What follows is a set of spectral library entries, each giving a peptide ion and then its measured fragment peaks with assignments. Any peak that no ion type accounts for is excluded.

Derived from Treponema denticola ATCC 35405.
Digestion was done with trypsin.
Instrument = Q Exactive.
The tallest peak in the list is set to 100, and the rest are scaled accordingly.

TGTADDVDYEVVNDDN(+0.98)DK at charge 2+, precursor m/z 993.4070
* 129.1023  28 [y1-18]
* 130.0865  12 [y1-17]
* 136.0753  11 [immonium Y]
* 147.1127  25 [y1]
* 159.0767  29 [b2]
* 214.1186  20 [int. VN]
* 242.1135  43 [b3-18]
* 251.1029  11 [int. DY-28]
* 260.1240  32 [b3]
* 262.1396  100 [y2]
* 279.0975  13 [int. DY]
* 288.1193  15 [int. TAD]
* 293.1131  15 [int. YE]
* 302.0995  16 [int. ADD]
* 313.1514  22 [b4-18]
* 377.1662  50 [y3]
* 408.1400  32 [int. DYE]
* 428.1739  17 [b5-18]
* 446.1876  14 [b5]
* 492.1943  31 [y4]
* 507.2082  24 [int. VDYE]
* 543.2034  23 [b6-18]
* 561.2154  12 [b6]
* 607.2214  22 [y5]
* 704.2330  15 [y6-17]
* 721.2631  55 [y6]
* 820.3304  34 [y7]
* 919.4050  19 [y8]
* 1048.4414  15 [y9]
* 1211.5087  18 [y10]
* 1326.5364  19 [y11]
How sure: 99%

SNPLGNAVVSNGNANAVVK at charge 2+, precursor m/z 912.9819
* 129.1022  58 [y1-18]
* 130.0860  27 [y1-17]
* 147.1128  40 [y1]
* 183.1492  66 [int. PL-28]
* 202.0822  100 [b2]
* 211.1443  31 [int. PL]
* 243.1096  21 [int. GNA]
* 246.1812  22 [y2]
* 268.1655  30 [int. PLG]
* 285.1550  24 [int. LGN]
* 299.1349  46 [b3]
* 382.2089  38 [int. NPLG]
* 384.2258  21 [int. NAVV]
* 416.2870  19 [y4]
* 453.2457  47 [int. PLGNA]
* 530.3315  23 [y5]
* 566.2586  25 [b6-17]
* 637.2975  31 [b7-17]
* 654.3215  19 [b7]
* 736.3680  19 [b8-17]
* 772.4306  20 [y8]
* 886.4780  22 [y9]
* 973.5039  74 [y10]
* 1072.5759  73 [y11]
* 1171.6497  37 [y12]
* 1242.6886  19 [y13]
* 1413.7476  35 [y15]
How sure: 99%

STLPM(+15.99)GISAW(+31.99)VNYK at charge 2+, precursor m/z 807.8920
* 129.1023  77 [y1-18]
* 130.0863  34 [y1-17]
* 136.0757  68 [immonium Y]
* 147.1128  52 [y1]
* 171.0765  35 [b2-18]
* 189.0870  32 [b2]
* 201.1233  34 [int. IS]
* 245.0955  87 [int. PM(+15.99)]
* 284.1604  28 [b3-18]
* 302.1169  43 [int. PM(+15.99)G]
* 310.1763  37 [y2]
* 318.1472  19 [int. W(+31.99)V]
* 377.1440  27 [int. SAW(+31.99)]
* 407.1922  20 [y3-17]
* 415.2016  35 [int. LPM(+15.99)G]
* 424.2191  53 [y3]
* 523.2866  22 [y4]
* 625.3127  23 [y11-64^2+]
* 657.3121  42 [y11^2+]
* 724.3292  22 [y5-17]
* 741.3542  23 [y5]
* 812.3928  25 [y6]
* 899.4248  100 [y7]
* 1069.5312  79 [y9]
* 1152.5684  30 [y10-64]
* 1249.6187  33 [y11-64]
How sure: 90%